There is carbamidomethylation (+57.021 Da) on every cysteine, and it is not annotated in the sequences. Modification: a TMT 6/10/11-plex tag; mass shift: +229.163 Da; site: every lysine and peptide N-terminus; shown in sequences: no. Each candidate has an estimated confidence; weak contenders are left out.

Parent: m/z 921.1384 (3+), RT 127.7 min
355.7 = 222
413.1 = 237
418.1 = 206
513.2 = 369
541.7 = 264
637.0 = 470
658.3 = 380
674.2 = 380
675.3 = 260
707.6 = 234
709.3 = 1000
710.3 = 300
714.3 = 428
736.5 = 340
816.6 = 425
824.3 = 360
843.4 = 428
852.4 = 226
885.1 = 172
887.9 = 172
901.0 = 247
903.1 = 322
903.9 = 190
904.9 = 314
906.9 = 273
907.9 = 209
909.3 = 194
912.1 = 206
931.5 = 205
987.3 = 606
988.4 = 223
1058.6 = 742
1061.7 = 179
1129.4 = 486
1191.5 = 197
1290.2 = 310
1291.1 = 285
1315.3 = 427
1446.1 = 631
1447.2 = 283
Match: TSPAQESCTVGVWAAYDPVHK
Estimated probability: 99%
Mods: only the fixed ones
Monoisotopic mass: 2760.3947 Da
Error: -0.5 ppm
Intensity explained: 64%
Neutral mass: 2760.393 Da
Order taken from the database: T1-S2, P3-Q5, S7-T9, P18-V19, H20-K21
Peaks accounted for: y5++ or b6-H2O++ 413.1; b2 418.1; y2 513.2; b10-H2O++ 637.0; y9++ 658.3; b11++ 674.2; y10++ 707.6; y4 709.3; y4 13C 710.3; b5 714.3; y11++ 736.5; b13++ 816.6; y5 824.3; b6 843.4; b14++ 852.4; b15++ 887.9; y6 987.3; y6 13C 988.4; y7 1058.6; y8 1129.4; b9 1191.5; y9 1315.3

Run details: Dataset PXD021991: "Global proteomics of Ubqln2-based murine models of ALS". The study's record names Homo sapiens and Mus musculus. Sample conditions: material: hippocampus; tmt channels: Ubqln2 knockout and wild type littermates mixed; method: TMT10-plex SPS-MS3, Orbitrap Fusion; fraction: 6. Cleaved with trypsin. Fragmentation was done with CID. Fragments were measured at unit resolution, so match them within 0.5 m/z.